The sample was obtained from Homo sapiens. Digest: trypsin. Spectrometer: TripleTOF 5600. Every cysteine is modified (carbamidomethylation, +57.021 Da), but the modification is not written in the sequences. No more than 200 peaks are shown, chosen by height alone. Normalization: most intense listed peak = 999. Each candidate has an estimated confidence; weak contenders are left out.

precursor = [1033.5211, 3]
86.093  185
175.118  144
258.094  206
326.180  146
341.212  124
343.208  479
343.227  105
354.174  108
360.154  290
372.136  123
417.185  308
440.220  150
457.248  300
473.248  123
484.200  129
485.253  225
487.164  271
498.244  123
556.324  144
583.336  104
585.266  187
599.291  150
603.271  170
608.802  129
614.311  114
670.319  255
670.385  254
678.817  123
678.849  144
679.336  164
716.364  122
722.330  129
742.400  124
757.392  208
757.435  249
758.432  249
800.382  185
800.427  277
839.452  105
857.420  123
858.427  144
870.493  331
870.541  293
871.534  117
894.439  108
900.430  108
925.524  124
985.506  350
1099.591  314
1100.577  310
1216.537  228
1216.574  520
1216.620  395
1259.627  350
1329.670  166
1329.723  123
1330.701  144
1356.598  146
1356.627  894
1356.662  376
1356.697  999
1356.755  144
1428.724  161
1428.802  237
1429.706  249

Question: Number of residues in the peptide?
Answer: Number of residues: 28.

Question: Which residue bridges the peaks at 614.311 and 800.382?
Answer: The interval measures 186.071 and matches tryptophan (W), residue mass 186.079.

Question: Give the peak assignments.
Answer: y1 = 175.118; y3 = 343.208; y4 = 457.248; y5 = 556.324; y7 = 757.392; y8 = 870.493; y9 = 985.506; y12 = 1356.627; y12++ = 678.817; y13++ = 722.330; b5 = 614.311; b6 = 800.382; b7 = 857.420; b10 = 1216.574; b11 = 1329.670; b12 = 1428.724; y3-NH3 = 326.180; y4-NH3 = 440.220; y12-NH3++ = 670.319; int(PFD) = 360.154; immonium L/I = 86.093

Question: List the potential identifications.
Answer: KNIEEWGPFDLVIGGSPCNDLSNVNPAR (99%)